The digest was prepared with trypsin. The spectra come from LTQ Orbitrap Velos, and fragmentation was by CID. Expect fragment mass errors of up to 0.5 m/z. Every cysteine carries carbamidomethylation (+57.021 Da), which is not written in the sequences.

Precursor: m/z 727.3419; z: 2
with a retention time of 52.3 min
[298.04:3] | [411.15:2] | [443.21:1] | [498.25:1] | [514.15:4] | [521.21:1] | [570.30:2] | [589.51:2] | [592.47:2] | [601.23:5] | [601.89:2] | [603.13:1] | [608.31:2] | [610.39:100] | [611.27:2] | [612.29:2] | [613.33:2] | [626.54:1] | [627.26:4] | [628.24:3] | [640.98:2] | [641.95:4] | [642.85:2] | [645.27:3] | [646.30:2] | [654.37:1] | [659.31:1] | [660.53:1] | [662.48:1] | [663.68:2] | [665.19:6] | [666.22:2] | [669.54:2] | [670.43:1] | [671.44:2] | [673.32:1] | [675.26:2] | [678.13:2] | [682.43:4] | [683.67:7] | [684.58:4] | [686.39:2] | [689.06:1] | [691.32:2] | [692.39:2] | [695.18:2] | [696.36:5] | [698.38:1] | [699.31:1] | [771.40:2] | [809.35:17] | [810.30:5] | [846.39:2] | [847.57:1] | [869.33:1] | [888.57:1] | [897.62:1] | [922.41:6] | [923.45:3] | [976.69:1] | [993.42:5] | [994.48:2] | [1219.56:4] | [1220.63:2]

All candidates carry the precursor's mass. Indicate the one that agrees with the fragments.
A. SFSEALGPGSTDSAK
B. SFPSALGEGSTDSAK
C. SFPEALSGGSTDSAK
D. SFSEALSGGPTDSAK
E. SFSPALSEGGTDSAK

Option C. Matching b and y ions: 8 for A, 9 for B, 11 for C, 5 for D and 5 for E.

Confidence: confident
Peaks accounted for: 514.15 b5-H2O+; 601.23 y13-H2O++; 610.39 y13++; 627.26 b6-H2O+; 645.27 b6+; 665.19 y7+; 666.22 y7+ iso1; 809.35 y9+; 810.30 y9+ iso1; 922.41 y10+; 923.45 y10+ iso1; 993.42 y11+; 994.48 y11+ iso1; 1219.56 y13+; 1220.63 y13+ iso1